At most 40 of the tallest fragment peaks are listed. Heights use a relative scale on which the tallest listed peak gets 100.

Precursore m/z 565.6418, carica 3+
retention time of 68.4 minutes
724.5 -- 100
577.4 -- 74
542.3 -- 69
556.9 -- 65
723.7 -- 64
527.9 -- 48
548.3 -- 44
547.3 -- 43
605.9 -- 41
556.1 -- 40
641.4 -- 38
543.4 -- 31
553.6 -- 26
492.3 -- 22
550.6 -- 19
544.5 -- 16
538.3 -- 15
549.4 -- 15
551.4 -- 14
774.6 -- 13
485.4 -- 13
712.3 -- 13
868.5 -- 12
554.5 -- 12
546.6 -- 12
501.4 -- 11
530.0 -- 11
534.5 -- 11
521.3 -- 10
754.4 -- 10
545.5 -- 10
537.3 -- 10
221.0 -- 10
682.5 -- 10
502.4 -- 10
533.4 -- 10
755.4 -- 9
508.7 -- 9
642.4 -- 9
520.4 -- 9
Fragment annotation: y5 485.4 | y6 +G 542.3 | y7 +V 641.4 | y8 +A 712.3 | y12 2+ 556.1 | b9 2+ 492.3 | b10 2+ +A 527.9 | b11 2+ +V 577.4 | b12 2+ +G 605.9 | y6 iso1 543.4 | y7 iso1 642.4
ID: NQNDLIDGLAVGPLGAK
Match confidence: 90%
Modified residues: none
Elemental formula: C73H123N21O25
Precursor mass error: +2.2 ppm
Bond coverage: 5 of 16
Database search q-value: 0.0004
Source protein: Cell wall binding protein cwp13 (cwp13, Q186V9)
Protein positions: 729-745
Taxon: Clostridioides difficile
Observed mass: 1693.904 Da

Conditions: Taxonomy: Clostridioides difficile 630. Conditions of this sample: strain: 630Δerm; material: cells; extract: cytosolic protein fraction; medium: brain heart infusion (BHI) complex medium; time: early stationary phase; internal standard: 15N-labelled cells grown on 15N-CDCM. Proteins were proteolysed with trypsin. Instrument = LTQ Orbitrap Velos; fragmentation = CID. Fragments were measured at unit resolution, so match them within 0.5 m/z.